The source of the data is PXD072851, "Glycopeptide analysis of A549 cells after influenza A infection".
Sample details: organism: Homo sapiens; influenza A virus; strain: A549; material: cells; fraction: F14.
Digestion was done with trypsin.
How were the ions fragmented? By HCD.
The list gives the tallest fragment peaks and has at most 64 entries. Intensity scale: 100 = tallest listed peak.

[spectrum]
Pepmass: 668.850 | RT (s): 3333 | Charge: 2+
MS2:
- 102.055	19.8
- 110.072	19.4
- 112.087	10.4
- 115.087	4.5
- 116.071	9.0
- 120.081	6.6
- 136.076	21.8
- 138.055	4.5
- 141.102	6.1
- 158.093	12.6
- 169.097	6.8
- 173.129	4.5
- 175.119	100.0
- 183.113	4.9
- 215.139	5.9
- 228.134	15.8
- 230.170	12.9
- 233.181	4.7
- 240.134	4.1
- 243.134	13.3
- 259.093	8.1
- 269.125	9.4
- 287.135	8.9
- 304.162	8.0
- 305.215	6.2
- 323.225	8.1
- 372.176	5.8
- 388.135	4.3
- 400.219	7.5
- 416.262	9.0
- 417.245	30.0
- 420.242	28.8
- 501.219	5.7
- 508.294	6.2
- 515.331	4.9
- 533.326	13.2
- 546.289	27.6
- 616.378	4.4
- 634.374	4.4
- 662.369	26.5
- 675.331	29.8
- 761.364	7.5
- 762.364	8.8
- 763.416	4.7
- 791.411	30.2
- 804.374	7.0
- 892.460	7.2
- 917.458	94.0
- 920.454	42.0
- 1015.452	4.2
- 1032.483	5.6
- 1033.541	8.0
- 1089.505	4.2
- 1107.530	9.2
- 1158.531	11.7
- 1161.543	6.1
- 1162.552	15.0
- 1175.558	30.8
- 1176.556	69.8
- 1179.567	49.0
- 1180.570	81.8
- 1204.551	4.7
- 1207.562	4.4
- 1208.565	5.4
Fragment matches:
175.119	y1 +R
304.162	y2 +E
417.245	y3 +L
546.289	y4 +E
675.331	y5 +E
804.374	y6 +E
917.458	y7 +L
420.242	b1 +[+304.2071]-D
533.326	b2 +L
662.369	b3 +E
791.411	b4 +E
920.454	b5 +E
1033.541	b6 +L
158.093	y1-NH3
287.135	y2-NH3
400.219	y3-NH3
634.374	a3
763.416	a4
892.460	a5
215.139	internal LE-CO
243.134	internal LE
259.093	internal EE
372.176	internal LEE
388.135	internal EEE
501.219	internal LEEE
102.055	immonium E
112.087	immonium R-NH3
305.215	cleaved tag
Proposed peptides:
- [+304.2071]-DLEEELER 0.99
Elemental formula: C50[13C]7H94N12[15N]2O22
Calculated monoisotopic mass: 1335.6843 Da
Share of listed intensity explained: 54%
Neutral mass: 1335.685 Da
Order taken from the database: none